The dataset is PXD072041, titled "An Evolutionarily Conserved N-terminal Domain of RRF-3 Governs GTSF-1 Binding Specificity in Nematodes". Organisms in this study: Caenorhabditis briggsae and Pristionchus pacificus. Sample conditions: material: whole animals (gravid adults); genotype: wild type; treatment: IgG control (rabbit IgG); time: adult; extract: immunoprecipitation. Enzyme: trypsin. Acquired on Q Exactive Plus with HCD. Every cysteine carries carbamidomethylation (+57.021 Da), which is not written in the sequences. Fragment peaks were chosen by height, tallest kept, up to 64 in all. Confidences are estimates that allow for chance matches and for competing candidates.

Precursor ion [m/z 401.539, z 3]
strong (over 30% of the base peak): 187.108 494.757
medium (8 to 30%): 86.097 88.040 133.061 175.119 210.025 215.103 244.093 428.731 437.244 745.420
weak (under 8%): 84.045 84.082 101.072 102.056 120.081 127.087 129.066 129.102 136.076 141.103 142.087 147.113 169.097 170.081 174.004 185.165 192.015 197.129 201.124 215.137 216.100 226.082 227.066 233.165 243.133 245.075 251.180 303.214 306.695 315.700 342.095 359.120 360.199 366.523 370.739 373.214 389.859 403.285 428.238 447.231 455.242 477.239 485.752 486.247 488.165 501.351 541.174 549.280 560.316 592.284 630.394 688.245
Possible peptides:
* DVDQDEVVKR [almost certain, 99%]
Modified residues: none | Formula: C49H83N15O20 | Monoisotopic mass: 1201.5939 Da | Backbone bonds with an ion: 7 of 9 | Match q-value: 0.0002 | Measured neutral mass: 1201.595 Da
Fragment assignments: {"187.108": "a2", "494.757": "y8^2", "428.731": "y7-NH3^2", "745.420": "y6", "215.103": "b2", "175.119": "y1", "244.093": "int(DQ)", "88.040": "a1", "437.244": "y7^2", "428.238": "y7-H2O^2", "630.394": "y5", "501.351": "y4", "227.066": "int(DE-H2O)", "303.214": "y2", "373.214": "y6^2", "486.247": "y8-NH3^2", "359.120": "int(DQD)", "485.752": "y8-H2O^2", "84.045": "imm E-H2O", "306.695": "y5-H2O^2", "216.100": "int(DQ-CO)", "102.056": "imm E", "245.075": "int(DE)", "488.165": "int(DQDE)", "84.082": "imm K-NH3", "101.072": "imm Q", "251.180": "y4^2", "315.700": "y5^2"}